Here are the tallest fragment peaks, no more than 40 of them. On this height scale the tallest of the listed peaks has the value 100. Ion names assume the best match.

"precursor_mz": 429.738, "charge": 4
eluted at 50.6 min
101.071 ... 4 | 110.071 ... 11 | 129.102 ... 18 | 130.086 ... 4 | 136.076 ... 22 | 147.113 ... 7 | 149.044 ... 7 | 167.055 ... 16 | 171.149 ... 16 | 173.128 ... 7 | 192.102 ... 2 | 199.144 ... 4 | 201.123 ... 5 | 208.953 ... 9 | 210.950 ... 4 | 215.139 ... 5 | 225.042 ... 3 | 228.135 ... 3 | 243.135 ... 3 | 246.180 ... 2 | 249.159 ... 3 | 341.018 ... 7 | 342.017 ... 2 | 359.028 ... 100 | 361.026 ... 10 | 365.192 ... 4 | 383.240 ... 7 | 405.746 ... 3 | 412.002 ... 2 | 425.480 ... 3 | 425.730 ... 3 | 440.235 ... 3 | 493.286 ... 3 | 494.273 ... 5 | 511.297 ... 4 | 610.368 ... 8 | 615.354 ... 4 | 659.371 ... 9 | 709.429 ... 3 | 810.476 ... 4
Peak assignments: imm. Y at 136.08; y1-H2O at 129.10; imm. H at 110.07; y5 at 610.37; y1 at 147.11; y3 at 383.24; y4-NH3 at 494.27; y4 at 511.30; imm. Q at 101.07; int(VQH) at 365.19; y7 at 810.48; y1-NH3 at 130.09; y6 at 709.43; p-NH3⁴⁺ at 425.48; p-NH3⁴⁺ iso1 at 425.73; y4-H2O at 493.29; y7²⁺ at 405.75; y2 at 246.18
Proposed peptide: KEDKELYTVVQHVK - 99%
Formula: C77H126N20O24; Monoisotopic mass: 1714.9254 Da; Bonds covered: 7 of 13; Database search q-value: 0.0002; Protein match: Wings apart-like protein homolog (Wapl, Q65Z40); Protein positions: 636-649; Taxon: Mus musculus; Order not shown by the fragments: K1-Y7

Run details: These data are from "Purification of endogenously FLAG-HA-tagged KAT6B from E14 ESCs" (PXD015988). Species of origin: Mus musculus. The sample: strain: E14 embryonic stem cells; material: nuclear extract; genotype: endogenous N-terminal FLAG-HA-tagged Kat6b; treatment: FLAG affinity purification, bait KAT6B; extract: anti-FLAG pull-down eluate, in-gel trypsin digest. Protein digestion was performed with trypsin. Mass spectrometer: Orbitrap Fusion Lumos. Fragmentation method: HCD.